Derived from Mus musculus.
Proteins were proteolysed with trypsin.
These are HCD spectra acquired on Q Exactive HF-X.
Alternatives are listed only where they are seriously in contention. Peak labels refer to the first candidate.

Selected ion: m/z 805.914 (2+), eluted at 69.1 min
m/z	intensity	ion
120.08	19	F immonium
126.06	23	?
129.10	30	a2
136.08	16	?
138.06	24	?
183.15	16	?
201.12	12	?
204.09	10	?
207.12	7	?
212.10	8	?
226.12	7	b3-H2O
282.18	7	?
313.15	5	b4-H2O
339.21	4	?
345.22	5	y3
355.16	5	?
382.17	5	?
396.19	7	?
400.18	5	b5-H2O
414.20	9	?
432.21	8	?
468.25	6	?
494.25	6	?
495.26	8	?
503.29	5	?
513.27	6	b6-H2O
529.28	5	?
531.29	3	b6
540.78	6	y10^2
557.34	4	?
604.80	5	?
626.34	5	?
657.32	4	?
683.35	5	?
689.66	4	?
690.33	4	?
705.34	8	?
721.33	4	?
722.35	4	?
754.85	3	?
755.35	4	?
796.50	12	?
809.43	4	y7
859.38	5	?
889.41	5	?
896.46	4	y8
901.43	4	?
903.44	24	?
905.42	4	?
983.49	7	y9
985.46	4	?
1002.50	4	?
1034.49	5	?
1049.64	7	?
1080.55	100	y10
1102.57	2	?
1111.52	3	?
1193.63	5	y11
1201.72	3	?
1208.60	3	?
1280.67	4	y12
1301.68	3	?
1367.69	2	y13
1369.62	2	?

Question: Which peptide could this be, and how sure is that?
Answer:
#1 VGSSSLPSSSMFVLGR (prob. 99%)

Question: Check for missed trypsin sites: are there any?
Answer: No.